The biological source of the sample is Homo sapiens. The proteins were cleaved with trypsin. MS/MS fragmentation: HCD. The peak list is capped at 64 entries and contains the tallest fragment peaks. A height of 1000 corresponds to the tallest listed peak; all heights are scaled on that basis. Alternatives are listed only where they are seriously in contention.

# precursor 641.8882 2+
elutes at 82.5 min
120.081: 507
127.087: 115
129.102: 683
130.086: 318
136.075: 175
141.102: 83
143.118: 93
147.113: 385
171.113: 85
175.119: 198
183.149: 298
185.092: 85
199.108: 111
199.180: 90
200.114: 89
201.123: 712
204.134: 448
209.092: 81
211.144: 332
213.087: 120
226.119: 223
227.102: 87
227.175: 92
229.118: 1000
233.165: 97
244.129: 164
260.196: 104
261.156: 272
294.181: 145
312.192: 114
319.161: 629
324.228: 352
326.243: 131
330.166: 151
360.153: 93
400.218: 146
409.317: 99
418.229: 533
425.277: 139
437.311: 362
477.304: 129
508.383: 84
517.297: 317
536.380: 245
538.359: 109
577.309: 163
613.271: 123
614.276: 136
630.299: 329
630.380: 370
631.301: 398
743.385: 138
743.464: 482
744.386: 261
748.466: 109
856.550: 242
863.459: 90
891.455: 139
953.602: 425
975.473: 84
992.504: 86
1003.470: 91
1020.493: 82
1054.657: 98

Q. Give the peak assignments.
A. 147.113 y1 | 204.134 y2 | 319.161 y3 | 418.229 y4 | 517.297 y5 | 630.380 y6 | 743.464 y7 | 856.550 y8 | 953.602 y9 | 477.304 y9++ | 1054.657 y10 | 229.118 b2 | 330.166 b3 | 129.102 y1-H2O | 130.086 y1-NH3 | 400.218 y4-H2O | 748.466 b7-H2O | 201.123 a2 | 171.113 internal TP-CO | 183.149 internal PL-CO | 199.108 internal TP | 199.180 internal LL-CO | 211.144 internal PL | 227.175 internal LL | 294.181 internal TPL-H2O | 312.192 internal TPL | 324.228 internal PLL | 326.243 internal LLV | 425.277 internal TPLL | 437.311 internal PLLL | 536.380 internal PLLLV

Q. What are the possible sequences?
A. VETPLLLVVN[Deamidated]GK (prob. 99%)

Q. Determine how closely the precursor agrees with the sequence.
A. The m/z should be 641.8845 in theory, so the error is +5.8 ppm.

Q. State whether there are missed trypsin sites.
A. Zero missed sites.